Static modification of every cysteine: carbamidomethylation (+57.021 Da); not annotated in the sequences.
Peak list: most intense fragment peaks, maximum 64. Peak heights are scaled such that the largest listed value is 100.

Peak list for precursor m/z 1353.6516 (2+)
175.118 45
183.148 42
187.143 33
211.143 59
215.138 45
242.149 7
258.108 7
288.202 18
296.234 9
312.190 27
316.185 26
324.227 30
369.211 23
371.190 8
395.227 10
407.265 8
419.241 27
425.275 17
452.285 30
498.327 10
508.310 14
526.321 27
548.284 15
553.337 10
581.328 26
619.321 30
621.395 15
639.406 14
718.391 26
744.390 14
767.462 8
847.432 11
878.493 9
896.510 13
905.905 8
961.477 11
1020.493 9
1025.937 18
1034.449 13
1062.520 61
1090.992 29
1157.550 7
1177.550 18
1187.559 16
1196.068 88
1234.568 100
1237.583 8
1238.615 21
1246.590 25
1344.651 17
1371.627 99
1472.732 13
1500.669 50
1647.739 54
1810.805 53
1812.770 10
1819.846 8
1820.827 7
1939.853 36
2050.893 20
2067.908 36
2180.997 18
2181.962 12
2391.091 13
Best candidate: TLTPIIQEYFEHGDTNEVAEMLR
How sure: confident
Modifications: none | Formula: C119H184N30O40S | Monoisotopic mass: 2705.3007 Da | Precursor mass error: -4.4 ppm | Matched intensity: 91% | Bonds covered: 20 of 22 | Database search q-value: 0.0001 | Precursor neutral mass: 2705.289 Da | Residues whose order the peaks leave open: T1-L2, P4-I5
Fragment assignments:
1234.57 → y11
1371.63 → y12
1196.07 → y20^2
1062.52 → y9
211.14 → int. PI
1647.74 → y14
1810.81 → y15
1500.67 → y13
215.14 → b2
175.12 → y1
183.15 → int. PI-CO
2067.91 → y17
1939.85 → y16
187.14 → a2
619.32 → y5
324.23 → int. PII
452.29 → int. PIIQ
1090.99 → y18^2
419.24 → y3
312.19 → int. LTP
526.32 → b5
581.33 → int. PIIQE
316.19 → b3
718.39 → y6
1246.59 → y21^2
2050.89 → y17-NH3
2181.00 → y18
1025.94 → y17-NH3^2
1177.55 → y10
288.20 → y2
1344.65 → precursor-H2O^2
425.28 → int. LTPI
1187.56 → y20-NH3^2
548.28 → y4
621.40 → b6-H2O
639.41 → b6
508.31 → b5-H2O
744.39 → int. PIIQEY
1034.45 → y17^2
896.51 → b8
1472.73 → b12
961.48 → y8
847.43 → y7
498.33 → a5
395.23 → b4-H2O
878.49 → b8-H2O
1237.58 → y21-H2O^2
905.91 → y15^2
767.46 → b7
371.19 → int. IQE
258.11 → int. QE
242.15 → int. IQ

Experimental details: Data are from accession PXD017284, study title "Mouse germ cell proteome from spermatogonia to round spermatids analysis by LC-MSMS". Biological source: Mus musculus. Conditions of this sample: material: male germ cells; fraction: fraction 2. Protease: trypsin. Instrument = Q Exactive HF; fragmentation = HCD.